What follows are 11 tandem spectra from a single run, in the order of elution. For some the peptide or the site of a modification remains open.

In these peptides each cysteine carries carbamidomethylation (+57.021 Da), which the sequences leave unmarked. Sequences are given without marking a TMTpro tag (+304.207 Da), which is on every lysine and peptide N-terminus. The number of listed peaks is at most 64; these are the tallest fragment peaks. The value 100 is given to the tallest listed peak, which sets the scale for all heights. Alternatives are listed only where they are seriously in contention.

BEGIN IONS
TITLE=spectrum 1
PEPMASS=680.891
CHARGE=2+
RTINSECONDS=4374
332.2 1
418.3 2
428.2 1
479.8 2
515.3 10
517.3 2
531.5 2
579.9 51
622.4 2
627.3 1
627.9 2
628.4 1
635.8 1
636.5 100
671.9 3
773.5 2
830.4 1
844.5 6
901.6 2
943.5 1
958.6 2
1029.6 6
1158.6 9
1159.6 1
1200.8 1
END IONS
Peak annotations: 332.2 y3, 517.3 y6, 418.3 b1, 773.5 b4, 844.5 b5, 901.6 b6, 958.6 b7, 1029.6 b8, 515.3 b8^2, 1158.6 b9, 671.9 parent-H2O^2, 1159.6 b9 isotope
Sequences that fit:
  ILNQAGGAEIA: fairly confident
Elemental formula: C53[13C]7H102N14[15N]2O19
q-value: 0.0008
Taxon: Streptomyces formicae

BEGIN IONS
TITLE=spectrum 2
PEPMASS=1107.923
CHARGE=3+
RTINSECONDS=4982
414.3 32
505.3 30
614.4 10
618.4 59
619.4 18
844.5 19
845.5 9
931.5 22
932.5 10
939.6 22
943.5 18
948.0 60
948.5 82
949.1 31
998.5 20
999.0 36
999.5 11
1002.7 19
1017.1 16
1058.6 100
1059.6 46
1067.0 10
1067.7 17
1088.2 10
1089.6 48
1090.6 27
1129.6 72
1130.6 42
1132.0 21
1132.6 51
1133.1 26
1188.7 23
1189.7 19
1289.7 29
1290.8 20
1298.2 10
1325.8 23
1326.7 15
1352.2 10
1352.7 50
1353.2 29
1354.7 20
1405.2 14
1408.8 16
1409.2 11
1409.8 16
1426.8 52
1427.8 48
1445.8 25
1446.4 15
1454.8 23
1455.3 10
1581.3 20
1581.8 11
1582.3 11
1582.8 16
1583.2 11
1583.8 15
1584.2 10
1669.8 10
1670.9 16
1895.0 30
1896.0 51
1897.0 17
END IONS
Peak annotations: 414.3 y4, 614.4 y6, 931.5 y9, 1002.7 y10, 1089.6 y11, 1188.7 y12, 1289.7 y13, 1669.8 y17, 998.5 y21^2, 1132.6 y24^2, 1352.7 y28^2, 505.3 b2, 618.4 b3, 844.5 b5, 943.5 b6, 1058.6 b7, 1129.6 b8, 1325.8 b10, 1067.0 b19^2, 1405.2 b26^2, 948.0 y20^2 or b17^2, 1426.8 y14 or b11, 1895.0 y20 or b17, 619.4 b3 isotope, 845.5 b5 isotope, 932.5 y9 isotope, 1059.6 b7 isotope, 1090.6 y11 isotope, 1130.6 b8 isotope, 1290.8 y13 isotope, 1326.7 b10 isotope
Sequences that fit:
  AELPEVDAPVTPGAGGEHTVSAGFLTVPAAR picked at isotope +1: confident
Elemental formula: C141[13C]7H235N37[15N]2O47
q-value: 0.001
Taxon: Streptomyces formicae

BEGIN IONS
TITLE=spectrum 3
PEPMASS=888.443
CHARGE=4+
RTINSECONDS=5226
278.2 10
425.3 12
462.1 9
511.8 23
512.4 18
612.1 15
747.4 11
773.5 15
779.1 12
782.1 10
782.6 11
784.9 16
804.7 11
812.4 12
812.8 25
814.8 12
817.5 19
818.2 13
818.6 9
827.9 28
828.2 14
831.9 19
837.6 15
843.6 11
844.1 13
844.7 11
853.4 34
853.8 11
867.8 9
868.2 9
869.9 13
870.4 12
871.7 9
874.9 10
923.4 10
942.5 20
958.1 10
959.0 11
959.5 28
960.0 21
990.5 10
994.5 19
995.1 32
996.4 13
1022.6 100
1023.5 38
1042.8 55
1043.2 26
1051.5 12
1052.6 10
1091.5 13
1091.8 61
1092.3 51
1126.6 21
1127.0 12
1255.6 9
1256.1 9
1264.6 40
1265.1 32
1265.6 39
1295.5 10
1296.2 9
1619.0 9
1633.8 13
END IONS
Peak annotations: 278.2 y3, 425.3 y4, 942.5 y9, 1619.0 y17, 853.4 y18^2, 959.5 y21^2, 1264.6 y27^2, 923.4 b5, 1022.6 b6, 1633.8 b12, 994.5 y22^2 or a6, 1023.5 b6 isotope
Sequences that fit:
  DTECLVPQDSLAPGGSGAYGGATVPHAVIFTTG picked at isotope +1: fairly confident
Elemental formula: C149[13C]7H242N38[15N]2O52S
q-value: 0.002
Taxon: Streptomyces formicae

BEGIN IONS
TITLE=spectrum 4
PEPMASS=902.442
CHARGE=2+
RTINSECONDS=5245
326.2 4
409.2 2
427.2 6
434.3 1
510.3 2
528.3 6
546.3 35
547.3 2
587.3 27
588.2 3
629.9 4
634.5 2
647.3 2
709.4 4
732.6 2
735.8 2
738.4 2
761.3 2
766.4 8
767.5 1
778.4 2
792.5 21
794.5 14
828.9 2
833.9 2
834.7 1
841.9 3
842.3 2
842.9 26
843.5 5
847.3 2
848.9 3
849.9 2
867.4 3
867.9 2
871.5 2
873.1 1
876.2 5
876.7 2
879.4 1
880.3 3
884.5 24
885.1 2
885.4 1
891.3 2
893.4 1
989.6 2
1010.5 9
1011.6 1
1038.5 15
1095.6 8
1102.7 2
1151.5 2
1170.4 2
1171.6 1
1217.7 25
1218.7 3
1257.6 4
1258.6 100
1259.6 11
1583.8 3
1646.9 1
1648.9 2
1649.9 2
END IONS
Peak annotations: 546.3 y5, 709.4 y6, 1010.5 y9, 1170.4 y10, 1257.6 y11, 434.3 b1, 794.5 b4, 1038.5 b6, 1095.6 b7, 1258.6 b8, 1583.8 b11, 528.3 y5-H2O, 1011.6 y9 isotope, 1171.6 y10 isotope, 1259.6 b8 isotope
Sequences that fit:
  ELSCPFGYPDLTT: confident
Elemental formula: C75[13C]7H123N15[15N]2O26S
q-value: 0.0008
Taxon: Streptomyces formicae

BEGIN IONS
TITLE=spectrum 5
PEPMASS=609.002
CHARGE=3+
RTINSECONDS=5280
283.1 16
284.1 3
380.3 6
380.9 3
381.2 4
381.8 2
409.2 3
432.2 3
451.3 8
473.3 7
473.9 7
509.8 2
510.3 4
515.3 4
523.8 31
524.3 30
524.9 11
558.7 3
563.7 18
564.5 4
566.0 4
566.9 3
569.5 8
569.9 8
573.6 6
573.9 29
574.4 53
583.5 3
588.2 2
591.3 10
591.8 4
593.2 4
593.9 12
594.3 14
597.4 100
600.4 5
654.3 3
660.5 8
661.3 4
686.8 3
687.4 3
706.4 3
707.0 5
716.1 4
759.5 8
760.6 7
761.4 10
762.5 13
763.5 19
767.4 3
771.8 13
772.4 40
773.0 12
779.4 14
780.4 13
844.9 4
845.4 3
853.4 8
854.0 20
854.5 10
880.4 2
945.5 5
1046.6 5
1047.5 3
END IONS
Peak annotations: 283.1 y2, 779.4 y8, 880.4 y9, 660.5 b3, 759.5 b4, 945.5 b6, 1046.6 b7, 523.8 b7^2, 772.4 b13^2, 854.0 b14^2, 761.4 y8-H2O, 661.3 b3 isotope, 1047.5 b7 isotope
Sequences that fit:
  LELVGETPAGTGIYT: fairly confident
Elemental formula: C76[13C]7H134N16[15N]2O27
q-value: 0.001
Taxon: Streptomyces formicae

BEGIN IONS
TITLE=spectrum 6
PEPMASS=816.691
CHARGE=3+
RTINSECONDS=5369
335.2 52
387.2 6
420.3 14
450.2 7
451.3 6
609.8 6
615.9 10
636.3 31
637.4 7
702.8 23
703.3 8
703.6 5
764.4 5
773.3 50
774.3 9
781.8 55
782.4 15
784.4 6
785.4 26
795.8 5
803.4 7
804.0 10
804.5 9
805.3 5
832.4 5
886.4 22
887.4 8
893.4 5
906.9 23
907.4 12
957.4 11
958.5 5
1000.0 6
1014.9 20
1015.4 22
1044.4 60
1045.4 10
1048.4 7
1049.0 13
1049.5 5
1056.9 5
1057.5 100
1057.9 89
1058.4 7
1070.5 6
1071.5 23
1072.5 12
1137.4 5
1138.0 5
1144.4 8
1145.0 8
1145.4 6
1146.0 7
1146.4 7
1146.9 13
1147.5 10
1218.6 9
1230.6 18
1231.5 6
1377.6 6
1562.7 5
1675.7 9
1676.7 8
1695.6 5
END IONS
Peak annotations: 335.2 y2, 450.2 y3, 636.3 y4, 773.3 y5, 387.2 y5^2, 886.4 y6, 957.4 y7, 1071.5 y8, 1218.6 y9, 609.8 y9^2, 702.8 y10^2, 832.4 y13^2, 1015.4 y16^2, 420.3 b1, 785.4 b4, 1044.4 b7, 1230.6 b8, 615.9 b8^2, 1377.6 b9, 1562.7 b11, 781.8 b11^2, 1675.7 b12, 906.9 b13^2, 1000.0 b14^2, 1057.5 b15^2, 1137.4 b16^2, 637.4 y4 isotope, 774.3 y5 isotope, 887.4 y6 isotope, 958.5 y7 isotope, 1045.4 b7 isotope, 1072.5 y8 isotope, 1231.5 b8 isotope, 1676.7 b12 isotope
Sequences that fit:
  N(+0.98)SYDSGDWFNALHWDCR: confident
Elemental formula: C102[13C]7H147N27[15N]2O34S
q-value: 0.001
Taxon: Streptomyces formicae

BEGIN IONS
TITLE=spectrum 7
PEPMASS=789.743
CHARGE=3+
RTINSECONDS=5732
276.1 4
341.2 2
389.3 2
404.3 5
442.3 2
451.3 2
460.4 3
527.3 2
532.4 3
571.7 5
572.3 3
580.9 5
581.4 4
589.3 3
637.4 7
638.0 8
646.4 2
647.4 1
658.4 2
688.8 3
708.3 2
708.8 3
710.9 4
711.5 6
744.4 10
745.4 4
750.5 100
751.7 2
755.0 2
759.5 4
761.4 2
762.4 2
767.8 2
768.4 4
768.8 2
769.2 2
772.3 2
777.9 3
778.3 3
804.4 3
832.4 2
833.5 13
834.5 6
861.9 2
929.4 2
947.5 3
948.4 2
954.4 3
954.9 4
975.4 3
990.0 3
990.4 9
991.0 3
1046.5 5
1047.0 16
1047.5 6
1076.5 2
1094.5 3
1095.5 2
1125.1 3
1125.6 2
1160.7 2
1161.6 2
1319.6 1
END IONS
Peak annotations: 276.1 y2, 460.4 y4, 646.4 y6, 832.4 y8, 947.5 y9, 1094.5 y10, 404.3 b1, 532.4 b3, 833.5 b6, 637.4 b10^2, 990.4 b17^2, 1047.0 b18^2, 750.5 b19^3, 744.4 y7-NH3, 745.4 y7-NH3 isotope, 834.5 b6 isotope, 948.4 y9 isotope, 1095.5 y10 isotope
Sequences that fit:
  VGAGPFPTELFDADGEALRT: confident
Elemental formula: C100[13C]7H164N24[15N]2O34
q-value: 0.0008
Taxon: Streptomyces formicae

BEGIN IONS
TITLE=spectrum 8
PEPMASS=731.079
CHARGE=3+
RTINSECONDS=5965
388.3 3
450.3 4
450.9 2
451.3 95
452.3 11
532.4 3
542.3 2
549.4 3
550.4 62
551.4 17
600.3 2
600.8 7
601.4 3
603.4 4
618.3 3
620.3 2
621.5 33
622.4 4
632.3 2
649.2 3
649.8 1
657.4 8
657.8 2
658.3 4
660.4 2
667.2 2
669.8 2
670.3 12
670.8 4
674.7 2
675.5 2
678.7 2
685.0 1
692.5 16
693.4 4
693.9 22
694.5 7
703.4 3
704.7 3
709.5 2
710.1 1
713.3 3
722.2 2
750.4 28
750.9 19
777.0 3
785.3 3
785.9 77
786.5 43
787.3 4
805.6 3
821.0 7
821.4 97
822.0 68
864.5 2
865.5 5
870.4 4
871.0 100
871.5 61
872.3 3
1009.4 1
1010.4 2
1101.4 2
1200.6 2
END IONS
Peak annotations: 451.3 y1, 550.4 y2, 621.5 y3, 692.5 y4, 805.6 y5, 1200.6 b9, 600.8 b9^2, 750.4 b12^2, 785.9 b13^2, 821.4 b14^2, 871.0 b15^2, 532.4 y2-H2O, 603.4 y3-H2O, 777.0 b13-H2O^2, 693.9 b11^2 or y12-H2O^2, 452.3 y1 isotope, 622.4 y3 isotope, 693.4 y4 isotope
Sequences that fit:
  N(+0.98)GFYGSGLVDALAAVK: leaning

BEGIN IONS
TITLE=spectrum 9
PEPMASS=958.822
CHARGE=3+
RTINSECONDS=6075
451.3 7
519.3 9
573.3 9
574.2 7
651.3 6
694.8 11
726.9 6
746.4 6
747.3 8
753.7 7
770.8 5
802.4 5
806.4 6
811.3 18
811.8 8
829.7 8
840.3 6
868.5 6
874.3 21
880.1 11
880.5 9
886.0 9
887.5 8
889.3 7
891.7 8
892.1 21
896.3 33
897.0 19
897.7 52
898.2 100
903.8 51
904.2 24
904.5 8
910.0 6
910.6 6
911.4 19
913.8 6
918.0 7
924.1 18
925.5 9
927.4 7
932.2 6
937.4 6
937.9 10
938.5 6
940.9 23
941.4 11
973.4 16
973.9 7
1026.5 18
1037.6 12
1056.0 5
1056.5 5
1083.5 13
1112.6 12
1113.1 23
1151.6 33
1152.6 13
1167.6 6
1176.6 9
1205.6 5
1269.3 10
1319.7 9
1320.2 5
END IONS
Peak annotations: 651.3 y6, 911.4 y8, 1083.5 y10, 519.3 b2, 874.3 b5, 1037.6 b6, 1151.6 b7, 811.3 b13^2, 896.3 b15^2, 1056.0 b18^2, 1113.1 b19^2, 1176.6 b20^2, 1269.3 b22^2, 1319.7 b23^2, 746.4 y7-H2O, 802.4 b13-H2O^2, 887.5 b15-H2O^2, 973.4 b17-H2O^2, 1167.6 b20-H2O^2, 1152.6 b7 isotope
Sequences that fit:
  DVQLNYNPTGSGAGITAFLQGQTAF: fairly confident
Elemental formula: C122[13C]7H197N31[15N]2O41
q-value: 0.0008
Taxon: Streptomyces formicae

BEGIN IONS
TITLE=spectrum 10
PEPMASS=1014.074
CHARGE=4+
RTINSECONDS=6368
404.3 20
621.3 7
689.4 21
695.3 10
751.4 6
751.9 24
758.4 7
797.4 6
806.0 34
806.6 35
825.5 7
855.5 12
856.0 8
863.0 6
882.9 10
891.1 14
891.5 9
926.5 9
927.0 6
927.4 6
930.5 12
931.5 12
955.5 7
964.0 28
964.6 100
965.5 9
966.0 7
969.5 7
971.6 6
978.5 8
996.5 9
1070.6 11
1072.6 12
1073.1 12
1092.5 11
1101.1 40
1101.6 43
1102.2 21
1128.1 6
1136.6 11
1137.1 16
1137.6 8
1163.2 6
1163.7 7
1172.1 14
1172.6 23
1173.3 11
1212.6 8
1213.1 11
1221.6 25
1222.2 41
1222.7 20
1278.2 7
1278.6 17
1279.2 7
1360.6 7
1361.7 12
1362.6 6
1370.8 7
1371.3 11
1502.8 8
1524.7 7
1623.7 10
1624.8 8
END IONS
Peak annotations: 1073.1 y17^2, 1101.1 y18^2, 1137.1 y19^2, 1172.6 y20^2, 1222.2 y21^2, 1278.6 y22^2, 1370.8 y24^2, 689.4 b4, 1070.6 b8, 806.0 b14^2, 891.1 b16^2, 926.5 b17^2, 1163.2 y20-H2O^2, 996.5 b19-H2O^2, 1212.6 y34^3 or y21-H2O^2
Sequences that fit:
  LGLTPANVNGAGQIVAAGTLEQLAALAEDKPEGVR picked at isotope +1: fairly confident
Elemental formula: C165[13C]14H301N45[15N]4O56
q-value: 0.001
Taxon: Streptomyces formicae

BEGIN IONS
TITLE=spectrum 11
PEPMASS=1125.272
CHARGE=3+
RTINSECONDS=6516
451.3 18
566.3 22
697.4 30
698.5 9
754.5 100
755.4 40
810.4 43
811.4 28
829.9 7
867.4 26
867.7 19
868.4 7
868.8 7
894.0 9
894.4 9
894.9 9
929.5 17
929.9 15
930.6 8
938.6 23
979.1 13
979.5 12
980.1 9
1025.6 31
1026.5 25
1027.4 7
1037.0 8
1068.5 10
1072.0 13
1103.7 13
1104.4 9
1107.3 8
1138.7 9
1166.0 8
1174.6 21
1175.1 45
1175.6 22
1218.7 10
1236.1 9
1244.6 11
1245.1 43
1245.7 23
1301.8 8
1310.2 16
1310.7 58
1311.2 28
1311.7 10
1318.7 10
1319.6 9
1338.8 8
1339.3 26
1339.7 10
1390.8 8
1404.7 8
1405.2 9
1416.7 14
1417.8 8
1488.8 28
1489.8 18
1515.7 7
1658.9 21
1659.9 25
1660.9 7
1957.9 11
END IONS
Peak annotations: 451.3 y1, 566.3 y2, 697.4 y3, 754.5 y4, 867.4 y5, 938.6 y6, 1025.6 y7, 1138.7 y8, 1416.7 y10, 1515.7 y11, 810.4 b5, 1103.7 b8, 1318.7 b10, 1488.8 b12, 1658.9 b14, 894.0 b16^2, 929.5 b17^2, 979.1 b18^2, 1037.0 b19^2, 1174.6 b21^2, 1310.2 b24^2, 1338.8 b25^2, 1404.7 b26^2, 1245.1 b23-H2O^2, 698.5 y3 isotope, 755.4 y4 isotope, 811.4 b5 isotope, 1026.5 y7 isotope, 1319.6 b10 isotope, 1417.8 y10 isotope, 1489.8 b12 isotope, 1659.9 b14 isotope
Sequences that fit:
  FEAGTPPVSQAVGLGAAVDYLSAIGMDK picked at isotope +1: leaning
  FEAGTPPVSQ(+0.98)AVGLGAAVDYLSAIGMDK: doubtful
A deamidated peptide is hard to tell from a heavier isotope of the unmodified one.
Taxon: Streptomyces formicae

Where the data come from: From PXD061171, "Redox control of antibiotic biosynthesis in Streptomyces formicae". The sample material stems from Streptomyces formicae. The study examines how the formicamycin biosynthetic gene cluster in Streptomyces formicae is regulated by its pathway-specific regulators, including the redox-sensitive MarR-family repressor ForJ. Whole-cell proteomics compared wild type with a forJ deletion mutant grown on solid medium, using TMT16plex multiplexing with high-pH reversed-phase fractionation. Recorded for this sample: material: whole-cell biomass; medium: SFM agar; time: 5 days growth. For digestion, trypsin was used. The fragmentation method was CID, and the measurements were made on Orbitrap Eclipse. Fragment m/z values are accurate only to about 0.5.